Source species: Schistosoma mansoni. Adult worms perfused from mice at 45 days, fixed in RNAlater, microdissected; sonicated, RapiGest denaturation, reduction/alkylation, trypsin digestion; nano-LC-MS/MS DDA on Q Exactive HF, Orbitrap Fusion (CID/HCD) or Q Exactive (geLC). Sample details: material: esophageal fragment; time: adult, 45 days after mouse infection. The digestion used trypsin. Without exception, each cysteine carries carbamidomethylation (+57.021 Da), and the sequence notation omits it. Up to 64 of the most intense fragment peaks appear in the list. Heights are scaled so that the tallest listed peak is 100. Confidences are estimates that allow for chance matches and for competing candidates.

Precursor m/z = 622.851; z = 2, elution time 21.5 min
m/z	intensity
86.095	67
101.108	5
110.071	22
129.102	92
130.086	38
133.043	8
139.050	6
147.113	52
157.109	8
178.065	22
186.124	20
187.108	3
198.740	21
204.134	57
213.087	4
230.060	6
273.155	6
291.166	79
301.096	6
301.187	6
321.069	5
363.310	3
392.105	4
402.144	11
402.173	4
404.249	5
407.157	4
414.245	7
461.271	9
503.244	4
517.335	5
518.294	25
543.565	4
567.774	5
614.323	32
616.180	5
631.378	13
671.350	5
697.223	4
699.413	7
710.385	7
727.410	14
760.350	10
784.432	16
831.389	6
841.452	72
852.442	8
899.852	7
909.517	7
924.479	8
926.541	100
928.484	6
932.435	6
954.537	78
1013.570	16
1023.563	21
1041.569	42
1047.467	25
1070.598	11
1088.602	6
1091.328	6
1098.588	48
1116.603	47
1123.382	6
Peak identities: 147.11 -> y1, 204.13 -> y2, 291.17 -> y3, 404.25 -> y4, 461.27 -> y5, 518.29 -> y6, 631.38 -> y7, 1088.60 -> y11, 414.25 -> b3, 614.32 -> b5, 727.41 -> b6, 784.43 -> b7, 841.45 -> b8, 954.54 -> b9, 1041.57 -> b10, 1098.59 -> b11, 129.10 -> y1-H2O, 130.09 -> y1-NH3, 186.12 -> y2-H2O, 187.11 -> y2-NH3, 273.16 -> y3-H2O, 710.39 -> b6-NH3, 1023.56 -> b10-H2O, 699.41 -> a6, 926.54 -> a9, 1013.57 -> a10, 1070.60 -> a11, 86.10 -> immonium L/I, 101.11 -> immonium K
Rank 1: RKEAEIGGLSGK (near certain)
Formula: C52H93N17O18 | Stretches of unproven order: K2-E3, A4-E5